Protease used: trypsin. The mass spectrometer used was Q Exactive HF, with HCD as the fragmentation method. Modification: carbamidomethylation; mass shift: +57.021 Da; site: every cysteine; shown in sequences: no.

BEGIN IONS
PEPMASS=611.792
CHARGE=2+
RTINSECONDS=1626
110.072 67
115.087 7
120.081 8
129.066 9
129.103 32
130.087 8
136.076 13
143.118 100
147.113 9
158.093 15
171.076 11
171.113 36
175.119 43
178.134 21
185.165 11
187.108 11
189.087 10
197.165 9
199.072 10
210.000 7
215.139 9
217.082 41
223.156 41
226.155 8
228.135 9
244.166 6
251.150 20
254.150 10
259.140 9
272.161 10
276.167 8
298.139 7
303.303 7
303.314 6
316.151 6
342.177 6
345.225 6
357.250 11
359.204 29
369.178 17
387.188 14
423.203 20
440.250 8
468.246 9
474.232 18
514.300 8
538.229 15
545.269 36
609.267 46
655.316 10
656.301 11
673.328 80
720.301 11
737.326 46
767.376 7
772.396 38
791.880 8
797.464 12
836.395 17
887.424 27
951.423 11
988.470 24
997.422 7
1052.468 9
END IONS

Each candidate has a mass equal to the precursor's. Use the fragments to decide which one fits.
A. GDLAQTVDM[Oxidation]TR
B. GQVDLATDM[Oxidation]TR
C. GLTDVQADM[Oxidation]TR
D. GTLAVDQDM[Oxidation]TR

The answer is C. The b and y ions that match come to 4 for A, 4 for B, 12 for C and 6 for D.

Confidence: high, 99%
Peak identities: a2 143.118, y1-NH3 158.093, b2 171.113, y1 175.119, a3 244.166, b3-H2O 254.150, y2-NH3 259.140, b3 272.161, y2 276.167, internal TDV-H2O 298.139, internal TDV 316.151, y3-CH4SO 359.204, b4-H2O 369.178, b4 387.188, y3 423.203, b5-H2O 468.246, y4-CH4SO 474.232, y4 538.229, y5-CH4SO 545.269, y5 609.267, y6-CH4SO 673.328, y6-NH3 720.301, y6 737.326, y7-CH4SO 772.396, y7 836.395, y8-CH4SO 887.424, y8 951.423, y9-CH4SO 988.470, y9 1052.468